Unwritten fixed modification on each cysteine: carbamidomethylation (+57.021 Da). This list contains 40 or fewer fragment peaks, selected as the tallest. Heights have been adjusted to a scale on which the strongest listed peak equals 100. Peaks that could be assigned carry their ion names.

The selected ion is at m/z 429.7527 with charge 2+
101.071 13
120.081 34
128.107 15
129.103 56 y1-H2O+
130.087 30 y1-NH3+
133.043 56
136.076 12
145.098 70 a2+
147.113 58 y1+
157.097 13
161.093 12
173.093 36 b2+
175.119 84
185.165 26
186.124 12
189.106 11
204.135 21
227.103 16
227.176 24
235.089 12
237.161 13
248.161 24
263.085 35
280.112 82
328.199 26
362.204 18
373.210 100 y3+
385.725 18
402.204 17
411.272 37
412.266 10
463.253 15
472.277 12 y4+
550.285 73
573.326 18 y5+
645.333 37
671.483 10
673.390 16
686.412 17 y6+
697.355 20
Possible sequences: {"TAITVPEK": "high"}
Formula: C38H67N9O13 | Calculated mass: 857.4858 Da | Observed mass: 857.491 Da | Order not shown by the fragments: T1-A2, P6-E7

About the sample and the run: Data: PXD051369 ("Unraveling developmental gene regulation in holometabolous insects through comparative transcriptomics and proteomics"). Organism of origin: Bombyx mori. Conditions of this sample: material: whole animal; time: pupa, day 3 post-pupation; stage: pupa. Digestion enzyme: trypsin. These are HCD spectra acquired on Orbitrap Exploris 480.